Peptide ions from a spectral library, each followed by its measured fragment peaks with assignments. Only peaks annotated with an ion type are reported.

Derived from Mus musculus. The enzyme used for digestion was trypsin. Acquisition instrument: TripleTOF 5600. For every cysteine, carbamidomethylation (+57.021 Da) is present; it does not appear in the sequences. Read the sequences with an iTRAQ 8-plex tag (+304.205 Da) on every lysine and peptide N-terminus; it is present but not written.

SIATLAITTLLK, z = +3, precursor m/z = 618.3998
187.143	63	TL-CO internal
215.137	72	TL internal
305.210	85	whole tag
392.244	236	b1
451.313	635	y1
477.337	63	a2
487.314	126	b2-H2O
505.327	237	b2
564.401	458	y2
576.372	232	b3
659.397	128	b4-H2O
677.411	544	b4
677.475	128	y3
772.487	202	b5-H2O
778.536	107	y4
790.497	377	b5
861.532	999	b6
879.587	81	y5
974.635	70	b7
1075.659	39	b8
1158.706	44	b9-H2O
Confidence: confident, 99%